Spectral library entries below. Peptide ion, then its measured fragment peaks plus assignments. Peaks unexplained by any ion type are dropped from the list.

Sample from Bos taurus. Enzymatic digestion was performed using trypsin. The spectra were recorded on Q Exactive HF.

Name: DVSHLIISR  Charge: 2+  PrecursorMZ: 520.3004
72.08 54 = imm V, 86.10 100 = imm L/I, 110.07 37 = imm H,
175.12 18 = y1, 187.11 38 = a2, 215.10 13 = b2,
262.15 7 = y2, 338.18 8 = int(SHL), 369.73 24 = y6(2+),
375.23 15 = y3, 404.24 7 = y7-18(2+), 413.25 29 = y7(2+),
421.18 5 = b4-18, 439.19 9 = b4, 462.78 5 = y8(2+),
488.32 35 = y4, 552.28 9 = b5, 601.40 43 = y5,
738.46 7 = y6, 825.50 18 = y7
Confidence in the match: 0.99

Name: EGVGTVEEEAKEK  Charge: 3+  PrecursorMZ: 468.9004
102.06 53 = a1, 129.10 83 = y1-18, 130.09 18 = y1-17,
147.11 37 = y1, 157.10 14 = int(GV), 159.08 24 = a2,
169.06 25 = b2-18, 173.13 55 = int(TV-28), 187.07 20 = b2,
200.14 12 = int(AK), 201.12 29 = int(TV), 258.14 23 = a3,
268.13 33 = b3-18, 422.71 33 = y7-18(2+), 431.71 18 = y7(2+),
475.29 25 = y4, 481.25 38 = y8(2+), 531.77 20 = y9(2+),
551.27 54 = y10-18(2+), 560.28 100 = y10(2+), 604.33 26 = y5,
715.37 11 = y6-18, 733.37 53 = y6, 862.42 83 = y7
Confidence in the match: 0.99

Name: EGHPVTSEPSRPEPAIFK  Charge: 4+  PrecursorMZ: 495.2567
147.11 20 = y1, 169.13 5 = int(PV-28), 171.08 6 = int(TS-18),
189.09 9 = int(TS), 195.09 5 = int(GH), 197.13 7 = int(PV),
199.07 11 = int(SE-18), 217.08 11 = int(SE), 276.17 5 = y2-18,
294.18 33 = y2, 298.17 3 = int(PVT), 302.15 6 = b6-18(2+),
306.12 24 = b3-18, 324.13 13 = b3, 381.22 23 = y10(3+),
403.17 5 = b4-18, 407.27 6 = y3, 502.24 24 = b5-18,
520.25 9 = b5, 522.79 9 = y9(2+), 562.31 4 = y10-18(2+),
567.29 9 = int(PSRPE), 571.32 100 = y10(2+), 575.36 11 = y5,
603.29 10 = b6-18, 621.30 5 = b6, 626.84 4 = y11-18(2+),
635.85 5 = y11(2+), 679.36 12 = y12(2+), 690.32 14 = b7-18,
708.32 4 = b7, 729.88 5 = y13(2+), 730.38 5 = y13(2+)+i,
837.37 3 = b8
Confidence in the match: 0.99

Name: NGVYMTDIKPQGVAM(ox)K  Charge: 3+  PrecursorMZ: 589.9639
129.10 70 = y1-18, 130.09 9 = y1-17, 136.08 57 = imm Y,
144.08 20 = a2, 147.11 17 = y1, 172.07 87 = b2,
226.12 9 = int(PQ), 230.15 6 = y2-64, 242.19 7 = int(IK),
243.14 17 = a3, 253.13 13 = b3-18, 254.11 21 = b3-17,
263.14 6 = int(VY), 267.12 34 = int(YM-28), 271.14 100 = b3,
294.15 13 = y2, 295.11 19 = int(YM), 330.17 6 = int(TDI),
348.12 12 = int(MTD), 365.18 14 = y3, 373.70 6 = y7(2+),
437.74 8 = y8(2+), 461.20 5 = int(MTDI), 494.28 15 = y9(2+),
511.18 16 = int(YMTD), 521.27 7 = y5, 551.80 11 = y10(2+),
570.33 19 = y11-64(2+), 602.32 42 = y11(2+), 635.84 17 = y12-64(2+),
658.84 5 = y12-18(2+), 667.84 30 = y12(2+), 682.39 31 = y7-64,
717.38 38 = y13-64(2+), 740.37 9 = y13-18(2+), 746.39 75 = y7,
749.37 54 = y13(2+), 810.48 9 = y8-64, 874.48 18 = y8,
1102.60 6 = y10, 1203.64 10 = y11, 1204.64 10 = y11+i
Confidence in the match: 0.99